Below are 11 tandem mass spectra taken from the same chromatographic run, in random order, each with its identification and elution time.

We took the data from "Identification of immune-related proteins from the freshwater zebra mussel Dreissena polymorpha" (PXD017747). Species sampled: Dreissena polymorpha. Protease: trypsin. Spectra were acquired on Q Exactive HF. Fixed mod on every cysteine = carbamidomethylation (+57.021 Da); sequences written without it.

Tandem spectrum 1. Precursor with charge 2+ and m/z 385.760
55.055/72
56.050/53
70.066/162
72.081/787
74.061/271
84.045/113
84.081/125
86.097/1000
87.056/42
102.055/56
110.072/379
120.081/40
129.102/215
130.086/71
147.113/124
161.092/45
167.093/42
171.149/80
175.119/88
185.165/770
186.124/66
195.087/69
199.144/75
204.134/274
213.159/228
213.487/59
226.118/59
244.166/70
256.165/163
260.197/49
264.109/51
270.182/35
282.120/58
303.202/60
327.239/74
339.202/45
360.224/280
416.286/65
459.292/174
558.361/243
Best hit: VIVVGVGK (prob. 99%)
Annotated peaks:
55.055/72 <none>
56.050/53 <none>
70.066/162 <none>
72.081/787 <imm V>
74.061/271 <none>
84.045/113 <none>
84.081/125 <imm K-NH3>
86.097/1000 <imm L/I>
87.056/42 <none>
102.055/56 <none>
110.072/379 <none>
120.081/40 <none>
129.102/215 <y1-H2O+>
130.086/71 <y1-NH3+>
147.113/124 <y1+>
161.092/45 <none>
167.093/42 <none>
171.149/80 <internal VV-CO>
175.119/88 <none>
185.165/770 <a2+>
186.124/66 <y2-H2O+>
195.087/69 <none>
199.144/75 <internal VV>
204.134/274 <y2+>
213.159/228 <b2+>
213.487/59 <none>
226.118/59 <none>
244.166/70 <none>
256.165/163 <internal VVG>
260.197/49 <none>
264.109/51 <none>
270.182/35 <none>
282.120/58 <none>
303.202/60 <y3+>
327.239/74 <none>
339.202/45 <none>
360.224/280 <y4+>
416.286/65 <none>
459.292/174 <y5+>
558.361/243 <y6+>
RT (min): 40.5

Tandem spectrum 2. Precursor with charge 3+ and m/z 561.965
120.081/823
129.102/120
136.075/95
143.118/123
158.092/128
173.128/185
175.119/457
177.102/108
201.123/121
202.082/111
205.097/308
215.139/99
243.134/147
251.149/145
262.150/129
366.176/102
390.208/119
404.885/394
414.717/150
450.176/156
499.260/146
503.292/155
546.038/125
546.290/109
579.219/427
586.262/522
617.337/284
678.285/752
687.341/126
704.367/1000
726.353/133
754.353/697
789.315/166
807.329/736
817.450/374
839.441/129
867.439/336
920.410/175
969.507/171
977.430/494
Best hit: HLDYGPALISNLQSR (prob. 99%)
Annotated peaks:
120.081/823 <none>
129.102/120 <none>
136.075/95 <imm Y>
143.118/123 <none>
158.092/128 <y1-NH3+>
173.128/185 <internal IS-CO>
175.119/457 <y1+>
177.102/108 <none>
201.123/121 <internal IS>
202.082/111 <internal SN>
205.097/308 <none>
215.139/99 <none>
243.134/147 <none>
251.149/145 <b2+>
262.150/129 <y2+>
366.176/102 <b3+>
390.208/119 <y3+>
404.885/394 <none>
414.717/150 <none>
450.176/156 <none>
499.260/146 <none>
503.292/155 <y4+>
546.038/125 <none>
546.290/109 <none>
579.219/427 <none>
586.262/522 <b5+>
617.337/284 <y5+>
678.285/752 <none>
687.341/126 <y6-NH3+>
704.367/1000 <y6+>
726.353/133 <a7+>
754.353/697 <b7+>
789.315/166 <none>
807.329/736 <none>
817.450/374 <y7+>
839.441/129 <a8+>
867.439/336 <b8+>
920.410/175 <none>
969.507/171 <none>
977.430/494 <none>
RT (min): 64.0

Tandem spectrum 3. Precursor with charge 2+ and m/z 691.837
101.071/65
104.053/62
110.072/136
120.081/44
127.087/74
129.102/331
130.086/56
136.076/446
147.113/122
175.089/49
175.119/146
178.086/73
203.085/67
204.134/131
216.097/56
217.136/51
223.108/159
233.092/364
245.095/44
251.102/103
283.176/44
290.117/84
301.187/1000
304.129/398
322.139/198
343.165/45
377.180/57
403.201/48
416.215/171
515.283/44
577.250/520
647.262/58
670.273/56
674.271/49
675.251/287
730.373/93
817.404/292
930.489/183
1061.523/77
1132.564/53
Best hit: YSAMLSSQVDPGK (prob. 99%)
Annotated peaks:
101.071/65 <imm Q>
104.053/62 <imm M>
110.072/136 <none>
120.081/44 <none>
127.087/74 <none>
129.102/331 <y1-H2O+>
130.086/56 <y1-NH3+>
136.076/446 <imm Y>
147.113/122 <y1+>
175.089/49 <internal AM-CO>
175.119/146 <none>
178.086/73 <none>
203.085/67 <internal AM>
204.134/131 <y2+>
216.097/56 <internal SQ>
217.136/51 <none>
223.108/159 <a2+>
233.092/364 <b2-H2O+>
245.095/44 <none>
251.102/103 <b2+>
283.176/44 <y3-H2O+>
290.117/84 <internal SAM>
301.187/1000 <y3+>
304.129/398 <b3-H2O+>
322.139/198 <b3+>
343.165/45 <none>
377.180/57 <none>
403.201/48 <internal SAML>
416.215/171 <y4+>
515.283/44 <y5+>
577.250/520 <none>
647.262/58 <none>
670.273/56 <none>
674.271/49 <none>
675.251/287 <none>
730.373/93 <y7+>
817.404/292 <y8+>
930.489/183 <y9+>
1061.523/77 <y10+>
1132.564/53 <y11+>
RT (min): 46.6

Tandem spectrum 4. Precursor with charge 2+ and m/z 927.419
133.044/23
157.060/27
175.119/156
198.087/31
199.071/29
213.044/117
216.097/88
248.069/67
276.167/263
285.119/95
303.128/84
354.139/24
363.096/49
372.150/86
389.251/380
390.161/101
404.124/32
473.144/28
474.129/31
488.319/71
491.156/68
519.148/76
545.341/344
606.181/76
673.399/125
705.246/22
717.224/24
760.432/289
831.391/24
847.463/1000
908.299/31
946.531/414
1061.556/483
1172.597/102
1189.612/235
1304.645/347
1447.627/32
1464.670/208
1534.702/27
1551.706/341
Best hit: SSQSCDQDVSSQGVITR (prob. 99%)
Annotated peaks:
133.044/23 <imm C(cam)>
157.060/27 <b2-H2O+>
175.119/156 <y1+>
198.087/31 <internal SQ-H2O>
199.071/29 <none>
213.044/117 <none>
216.097/88 <internal SQ>
248.069/67 <internal SC>
276.167/263 <y2+>
285.119/95 <b3-H2O+>
303.128/84 <b3+>
354.139/24 <none>
363.096/49 <internal SCD>
372.150/86 <b4-H2O+>
389.251/380 <y3+>
390.161/101 <b4+>
404.124/32 <internal CDQ>
473.144/28 <none>
474.129/31 <none>
488.319/71 <y4+>
491.156/68 <internal QSCD>
519.148/76 <internal CDQD>
545.341/344 <y5+>
606.181/76 <none>
673.399/125 <y6+>
705.246/22 <none>
717.224/24 <none>
760.432/289 <y7+>
831.391/24 <none>
847.463/1000 <y8+>
908.299/31 <b8+>
946.531/414 <y9+>
1061.556/483 <y10+>
1172.597/102 <y11-NH3+>
1189.612/235 <y11+>
1304.645/347 <y12+>
1447.627/32 <none>
1464.670/208 <y13+>
1534.702/27 <none>
1551.706/341 <y14+>
RT (min): 33.9

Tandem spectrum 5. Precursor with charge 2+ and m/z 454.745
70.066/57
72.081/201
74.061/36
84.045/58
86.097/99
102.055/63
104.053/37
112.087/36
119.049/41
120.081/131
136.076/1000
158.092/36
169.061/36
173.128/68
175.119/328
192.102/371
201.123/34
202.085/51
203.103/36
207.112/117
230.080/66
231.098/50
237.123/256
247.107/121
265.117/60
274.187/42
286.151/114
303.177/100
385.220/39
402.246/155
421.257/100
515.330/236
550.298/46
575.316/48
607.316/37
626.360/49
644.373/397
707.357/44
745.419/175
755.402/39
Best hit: YTELVQR (prob. 99%)
Annotated peaks:
70.066/57 <none>
72.081/201 <imm V>
74.061/36 <imm T>
84.045/58 <imm E-H2O>
86.097/99 <imm L/I>
102.055/63 <imm E>
104.053/37 <none>
112.087/36 <imm R-NH3>
119.049/41 <none>
120.081/131 <none>
136.076/1000 <imm Y>
158.092/36 <y1-NH3+>
169.061/36 <none>
173.128/68 <none>
175.119/328 <y1+>
192.102/371 <none>
201.123/34 <none>
202.085/51 <none>
203.103/36 <internal TE-CO>
207.112/117 <none>
230.080/66 <none>
231.098/50 <internal TE>
237.123/256 <a2+>
247.107/121 <b2-H2O+>
265.117/60 <b2+>
274.187/42 <none>
286.151/114 <y2-NH3+>
303.177/100 <y2+>
385.220/39 <y3-NH3+>
402.246/155 <y3+>
421.257/100 <none>
515.330/236 <y4+>
550.298/46 <none>
575.316/48 <none>
607.316/37 <none>
626.360/49 <y5-H2O+>
644.373/397 <y5+>
707.357/44 <none>
745.419/175 <y6+>
755.402/39 <none>
RT (min): 31.2

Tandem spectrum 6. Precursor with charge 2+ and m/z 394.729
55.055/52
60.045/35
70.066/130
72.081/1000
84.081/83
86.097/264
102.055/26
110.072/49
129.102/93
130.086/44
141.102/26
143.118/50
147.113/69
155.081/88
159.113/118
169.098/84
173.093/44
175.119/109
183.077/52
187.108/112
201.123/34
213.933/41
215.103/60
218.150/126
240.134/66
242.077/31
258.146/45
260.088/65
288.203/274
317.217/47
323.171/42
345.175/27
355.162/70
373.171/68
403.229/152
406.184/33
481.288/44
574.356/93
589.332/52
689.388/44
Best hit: VDGSLVAK (prob. 99%)
Annotated peaks:
55.055/52 <none>
60.045/35 <imm S>
70.066/130 <none>
72.081/1000 <imm V>
84.081/83 <imm K-NH3>
86.097/264 <imm L/I>
102.055/26 <none>
110.072/49 <none>
129.102/93 <y1-H2O+>
130.086/44 <y1-NH3+>
141.102/26 <none>
143.118/50 <none>
147.113/69 <y1+>
155.081/88 <none>
159.113/118 <none>
169.098/84 <none>
173.093/44 <none>
175.119/109 <none>
183.077/52 <none>
187.108/112 <a2+>
201.123/34 <y2-NH3+>
213.933/41 <none>
215.103/60 <b2+>
218.150/126 <y2+>
240.134/66 <internal GSL-H2O>
242.077/31 <internal DGS-H2O>
258.146/45 <internal GSL>
260.088/65 <internal DGS>
288.203/274 <none>
317.217/47 <y3+>
323.171/42 <none>
345.175/27 <none>
355.162/70 <none>
373.171/68 <internal DGSL>
403.229/152 <none>
406.184/33 <none>
481.288/44 <none>
574.356/93 <y6+>
589.332/52 <none>
689.388/44 <y7+>
RT (min): 26.8

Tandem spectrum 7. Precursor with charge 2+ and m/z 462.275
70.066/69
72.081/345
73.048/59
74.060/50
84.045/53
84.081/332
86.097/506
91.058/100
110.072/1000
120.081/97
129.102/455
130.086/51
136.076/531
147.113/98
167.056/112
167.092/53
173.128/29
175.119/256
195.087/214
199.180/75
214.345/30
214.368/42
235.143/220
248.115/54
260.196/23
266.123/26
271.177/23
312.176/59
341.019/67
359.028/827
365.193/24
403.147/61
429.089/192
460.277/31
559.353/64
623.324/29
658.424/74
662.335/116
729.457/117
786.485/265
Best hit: HGAVASLIR (prob. 99%)
Annotated peaks:
70.066/69 <none>
72.081/345 <imm V>
73.048/59 <none>
74.060/50 <none>
84.045/53 <none>
84.081/332 <none>
86.097/506 <imm L/I>
91.058/100 <none>
110.072/1000 <imm H>
120.081/97 <none>
129.102/455 <none>
130.086/51 <none>
136.076/531 <none>
147.113/98 <none>
167.056/112 <none>
167.092/53 <a2+>
173.128/29 <none>
175.119/256 <y1+>
195.087/214 <b2+>
199.180/75 <none>
214.345/30 <none>
214.368/42 <none>
235.143/220 <none>
248.115/54 <b3-H2O+>
260.196/23 <none>
266.123/26 <b3+>
271.177/23 <y2-NH3+>
312.176/59 <none>
341.019/67 <none>
359.028/827 <none>
365.193/24 <b4+>
403.147/61 <none>
429.089/192 <none>
460.277/31 <none>
559.353/64 <y5+>
623.324/29 <none>
658.424/74 <y6+>
662.335/116 <none>
729.457/117 <y7+>
786.485/265 <y8+>
RT (min): 30.1

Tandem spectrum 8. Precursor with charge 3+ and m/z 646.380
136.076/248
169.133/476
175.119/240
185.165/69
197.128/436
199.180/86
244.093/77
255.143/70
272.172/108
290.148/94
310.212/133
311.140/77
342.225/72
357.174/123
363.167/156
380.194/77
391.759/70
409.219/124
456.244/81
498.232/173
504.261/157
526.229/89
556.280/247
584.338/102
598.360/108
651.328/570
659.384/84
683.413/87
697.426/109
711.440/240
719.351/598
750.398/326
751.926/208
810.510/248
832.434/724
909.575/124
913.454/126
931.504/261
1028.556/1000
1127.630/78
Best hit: ILKDQLVVPVIYFYAR (prob. 99%)
Annotated peaks:
136.076/248 <imm Y>
169.133/476 <b3-H2O++>
175.119/240 <y1+>
185.165/69 <none>
197.128/436 <internal VP>
199.180/86 <a2+>
244.093/77 <internal DQ>
255.143/70 <none>
272.172/108 <none>
290.148/94 <none>
310.212/133 <internal PVI>
311.140/77 <internal YF>
342.225/72 <none>
357.174/123 <internal DQL>
363.167/156 <none>
380.194/77 <none>
391.759/70 <none>
409.219/124 <y3+>
456.244/81 <internal DQLV>
498.232/173 <none>
504.261/157 <none>
526.229/89 <none>
556.280/247 <none>
584.338/102 <none>
598.360/108 <b5+>
651.328/570 <none>
659.384/84 <none>
683.413/87 <none>
697.426/109 <none>
711.440/240 <b6+>
719.351/598 <y5+>
750.398/326 <none>
751.926/208 <none>
810.510/248 <b7+>
832.434/724 <y6+>
909.575/124 <b8+>
913.454/126 <none>
931.504/261 <y7+>
1028.556/1000 <y8+>
1127.630/78 <y9+>
RT (min): 81.2

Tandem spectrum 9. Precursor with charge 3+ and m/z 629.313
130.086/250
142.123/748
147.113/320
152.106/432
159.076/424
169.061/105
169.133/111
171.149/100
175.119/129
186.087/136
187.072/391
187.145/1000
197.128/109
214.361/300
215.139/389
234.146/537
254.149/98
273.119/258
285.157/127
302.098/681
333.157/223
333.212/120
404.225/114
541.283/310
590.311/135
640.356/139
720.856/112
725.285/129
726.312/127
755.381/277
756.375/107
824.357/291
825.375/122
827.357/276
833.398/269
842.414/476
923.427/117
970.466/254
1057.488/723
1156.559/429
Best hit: LTGSSGQVVSHNEEQVSK (prob. 99%)
Annotated peaks:
130.086/250 <y1-NH3+>
142.123/748 <none>
147.113/320 <y1+>
152.106/432 <none>
159.076/424 <internal TG>
169.061/105 <none>
169.133/111 <none>
171.149/100 <none>
175.119/129 <none>
186.087/136 <internal GQ>
187.072/391 <none>
187.145/1000 <a2+>
197.128/109 <b2-H2O+>
214.361/300 <none>
215.139/389 <b2+>
234.146/537 <y2+>
254.149/98 <b3-H2O+>
273.119/258 <internal SGQ>
285.157/127 <internal GQV>
302.098/681 <none>
333.157/223 <none>
333.212/120 <y3+>
404.225/114 <none>
541.283/310 <none>
590.311/135 <y5+>
640.356/139 <none>
720.856/112 <y13++>
725.285/129 <none>
726.312/127 <none>
755.381/277 <none>
756.375/107 <none>
824.357/291 <none>
825.375/122 <none>
827.357/276 <none>
833.398/269 <y7+>
842.414/476 <none>
923.427/117 <none>
970.466/254 <y8+>
1057.488/723 <y9+>
1156.559/429 <y10+>
RT (min): 24.2

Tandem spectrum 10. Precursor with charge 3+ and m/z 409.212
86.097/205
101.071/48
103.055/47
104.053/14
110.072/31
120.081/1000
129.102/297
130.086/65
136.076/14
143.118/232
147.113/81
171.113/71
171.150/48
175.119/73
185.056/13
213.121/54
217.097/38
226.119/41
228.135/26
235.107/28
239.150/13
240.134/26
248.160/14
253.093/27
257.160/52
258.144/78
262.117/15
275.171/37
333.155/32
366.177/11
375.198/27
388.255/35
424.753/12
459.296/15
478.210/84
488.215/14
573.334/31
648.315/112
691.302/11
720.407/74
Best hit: FDDKFNALQK (prob. 99%)
Annotated peaks:
86.097/205 <imm L/I>
101.071/48 <imm Q>
103.055/47 <none>
104.053/14 <none>
110.072/31 <none>
120.081/1000 <imm F>
129.102/297 <y1-H2O+>
130.086/65 <y1-NH3+>
136.076/14 <none>
143.118/232 <none>
147.113/81 <y1+>
171.113/71 <none>
171.150/48 <none>
175.119/73 <none>
185.056/13 <none>
213.121/54 <none>
217.097/38 <none>
226.119/41 <none>
228.135/26 <none>
235.107/28 <a2+>
239.150/13 <none>
240.134/26 <none>
248.160/14 <none>
253.093/27 <none>
257.160/52 <y2-H2O+>
258.144/78 <y2-NH3+>
262.117/15 <internal FN>
275.171/37 <y2+>
333.155/32 <internal FNA>
366.177/11 <none>
375.198/27 <none>
388.255/35 <y3+>
424.753/12 <y7++>
459.296/15 <y4+>
478.210/84 <none>
488.215/14 <b4-H2O+>
573.334/31 <y5+>
648.315/112 <none>
691.302/11 <none>
720.407/74 <y6+>
RT (min): 42.8

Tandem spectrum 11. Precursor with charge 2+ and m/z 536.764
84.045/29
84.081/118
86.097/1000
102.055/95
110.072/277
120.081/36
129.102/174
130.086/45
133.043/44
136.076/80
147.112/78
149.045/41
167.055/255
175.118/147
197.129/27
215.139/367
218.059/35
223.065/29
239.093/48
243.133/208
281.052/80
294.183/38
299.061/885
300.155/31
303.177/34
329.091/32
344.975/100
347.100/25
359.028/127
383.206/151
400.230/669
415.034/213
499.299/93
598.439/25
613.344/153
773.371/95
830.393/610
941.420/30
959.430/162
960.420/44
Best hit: IEGCNVPGAR (prob. 99%)
Annotated peaks:
84.045/29 <imm E-H2O>
84.081/118 <none>
86.097/1000 <imm L/I>
102.055/95 <imm E>
110.072/277 <none>
120.081/36 <none>
129.102/174 <none>
130.086/45 <none>
133.043/44 <imm C(cam)>
136.076/80 <none>
147.112/78 <none>
149.045/41 <none>
167.055/255 <none>
175.118/147 <y1+>
197.129/27 <internal VP>
215.139/367 <a2+>
218.059/35 <internal GC>
223.065/29 <none>
239.093/48 <none>
243.133/208 <b2+>
281.052/80 <none>
294.183/38 <none>
299.061/885 <none>
300.155/31 <b3+>
303.177/34 <y3+>
329.091/32 <internal EGC-H2O>
344.975/100 <none>
347.100/25 <internal EGC>
359.028/127 <none>
383.206/151 <y4-NH3+>
400.230/669 <y4+>
415.034/213 <none>
499.299/93 <y5+>
598.439/25 <none>
613.344/153 <y6+>
773.371/95 <y7+>
830.393/610 <y8+>
941.420/30 <y9-H2O+>
959.430/162 <y9+>
960.420/44 <none>
RT (min): 27.7